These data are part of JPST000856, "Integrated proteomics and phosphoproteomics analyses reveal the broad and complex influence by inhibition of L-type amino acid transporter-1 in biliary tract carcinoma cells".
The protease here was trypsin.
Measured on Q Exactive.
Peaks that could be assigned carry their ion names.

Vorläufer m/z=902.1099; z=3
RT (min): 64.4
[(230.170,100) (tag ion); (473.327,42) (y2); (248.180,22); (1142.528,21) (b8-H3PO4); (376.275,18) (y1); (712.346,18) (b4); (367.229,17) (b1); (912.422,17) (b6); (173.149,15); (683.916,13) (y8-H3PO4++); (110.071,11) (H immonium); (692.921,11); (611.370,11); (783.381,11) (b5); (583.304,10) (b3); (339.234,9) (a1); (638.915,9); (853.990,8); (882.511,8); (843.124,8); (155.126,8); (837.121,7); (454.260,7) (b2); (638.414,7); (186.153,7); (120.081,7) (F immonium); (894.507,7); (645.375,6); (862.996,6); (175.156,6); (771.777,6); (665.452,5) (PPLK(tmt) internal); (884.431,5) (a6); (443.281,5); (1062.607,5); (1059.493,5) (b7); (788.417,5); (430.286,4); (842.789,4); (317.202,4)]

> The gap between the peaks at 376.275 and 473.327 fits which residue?
Measured gap 97.052 versus residue mass 97.053: a match to proline (P).

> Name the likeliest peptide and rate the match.
(tmt)-HSEEAEFT(ph)PPLK(tmt)C(cam)S(ph)PK(tmt)
Confidence in the match: confident

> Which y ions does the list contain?
y1 and y2.

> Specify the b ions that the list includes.
b1, b2, b3, b4, b5, b6 and b7.